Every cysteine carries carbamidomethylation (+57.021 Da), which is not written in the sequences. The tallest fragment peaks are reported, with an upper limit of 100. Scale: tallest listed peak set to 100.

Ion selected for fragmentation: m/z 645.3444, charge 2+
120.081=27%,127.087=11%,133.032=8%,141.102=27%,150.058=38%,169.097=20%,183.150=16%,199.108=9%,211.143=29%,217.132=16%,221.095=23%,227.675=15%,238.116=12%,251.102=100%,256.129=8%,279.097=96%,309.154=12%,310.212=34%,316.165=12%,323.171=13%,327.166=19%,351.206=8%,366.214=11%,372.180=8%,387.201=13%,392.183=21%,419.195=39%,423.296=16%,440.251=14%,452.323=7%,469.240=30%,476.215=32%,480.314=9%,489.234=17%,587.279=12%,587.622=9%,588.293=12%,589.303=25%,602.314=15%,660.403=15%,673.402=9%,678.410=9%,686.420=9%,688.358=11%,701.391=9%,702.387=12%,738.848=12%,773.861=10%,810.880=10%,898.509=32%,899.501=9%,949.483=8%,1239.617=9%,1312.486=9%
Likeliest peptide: DYLPLVLGPTAM (prob. 99%)
Mods: none
Mass error: +0.4 ppm
Intensity explained: 59%
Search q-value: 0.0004
From protein: Myeloperoxidase (MPO, P05164)
Neutral mass: 1288.674 Da
Specificity: one end was not made by the enzyme
Residues whose order the peaks leave open: D1-Y2, P9-T10
Peaks accounted for: y1 = 150.06, int(LP-CO) = 183.15, int(PT) = 199.11, int(LP) = 211.14, y2 = 221.10, a2 = 251.10, int(GPT) = 256.13, b2 = 279.10, int(PLV) = 310.21, int(GPTA) = 327.17, b3 = 392.18, y4 = 419.20, int(LPLV) = 423.30, y5 = 476.22, int(PLVLG) = 480.31, b4 = 489.23, y6 = 589.30, b5 = 602.31, y7 = 688.36, b6 = 701.39, y9 = 898.51

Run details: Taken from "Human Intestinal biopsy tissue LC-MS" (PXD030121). The material is from Homo sapiens. Conditions of this sample: material: colon biopsy tissue; clinical group: severe ulcerative colitis; treatment: none (no infliximab history). Cleavage enzyme: trypsin. Precursors were fragmented using HCD; instrument: Orbitrap Exploris 480.